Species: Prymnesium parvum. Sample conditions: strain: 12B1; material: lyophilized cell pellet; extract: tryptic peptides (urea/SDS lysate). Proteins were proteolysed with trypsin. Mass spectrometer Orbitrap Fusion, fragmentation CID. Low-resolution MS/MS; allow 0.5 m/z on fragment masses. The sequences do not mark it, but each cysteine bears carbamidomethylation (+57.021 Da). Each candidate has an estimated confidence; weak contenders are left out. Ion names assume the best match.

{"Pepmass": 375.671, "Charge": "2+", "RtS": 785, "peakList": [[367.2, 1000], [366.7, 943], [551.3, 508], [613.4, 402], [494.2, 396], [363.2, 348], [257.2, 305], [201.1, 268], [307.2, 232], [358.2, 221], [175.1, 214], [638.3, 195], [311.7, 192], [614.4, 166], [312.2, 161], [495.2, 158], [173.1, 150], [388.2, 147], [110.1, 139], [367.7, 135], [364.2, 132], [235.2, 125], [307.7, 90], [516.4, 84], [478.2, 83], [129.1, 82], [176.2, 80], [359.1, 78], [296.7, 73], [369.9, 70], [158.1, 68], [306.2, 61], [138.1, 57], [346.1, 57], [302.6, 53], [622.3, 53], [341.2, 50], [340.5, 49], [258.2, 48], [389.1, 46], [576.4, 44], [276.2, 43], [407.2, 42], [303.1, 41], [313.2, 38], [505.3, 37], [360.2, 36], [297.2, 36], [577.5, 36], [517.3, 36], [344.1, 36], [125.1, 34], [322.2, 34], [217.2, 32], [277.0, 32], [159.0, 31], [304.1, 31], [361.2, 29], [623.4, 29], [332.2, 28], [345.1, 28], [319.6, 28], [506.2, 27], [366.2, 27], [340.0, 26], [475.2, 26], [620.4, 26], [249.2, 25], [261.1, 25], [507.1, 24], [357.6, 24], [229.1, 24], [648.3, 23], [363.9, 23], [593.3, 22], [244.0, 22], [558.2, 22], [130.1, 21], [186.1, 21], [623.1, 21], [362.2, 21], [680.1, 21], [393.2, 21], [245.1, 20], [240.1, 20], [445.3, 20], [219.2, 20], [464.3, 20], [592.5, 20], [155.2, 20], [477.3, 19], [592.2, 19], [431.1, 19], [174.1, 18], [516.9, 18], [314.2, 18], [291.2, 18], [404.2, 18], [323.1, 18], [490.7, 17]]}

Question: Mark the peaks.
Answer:
m/z 175.1: y1 +R
m/z 306.2: y2 +M
m/z 363.2: y3 +G
m/z 494.2: y4 +M
m/z 622.3: y5 +Q
m/z 311.7: y5^2
m/z 129.1: b2 +AG
m/z 257.2: b3 +Q
m/z 388.2: b4 +M
m/z 445.3: b5 +G
m/z 158.1: y1-NH3
m/z 240.1: b3-NH3
m/z 558.2: b6-H2O
m/z 366.7: precursor-H2O^2
m/z 389.1: b4 iso1
m/z 495.2: y4 iso1

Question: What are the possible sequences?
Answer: AGQMGMR
Posterior probability: 0.99

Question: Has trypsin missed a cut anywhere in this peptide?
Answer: No missed sites.

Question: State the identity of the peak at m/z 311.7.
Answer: The signal at m/z 311.7 is annotated y5^2: the last 5 residues (QMGMR), charge 2+.

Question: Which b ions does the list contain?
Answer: b2, b3, b4 and b5.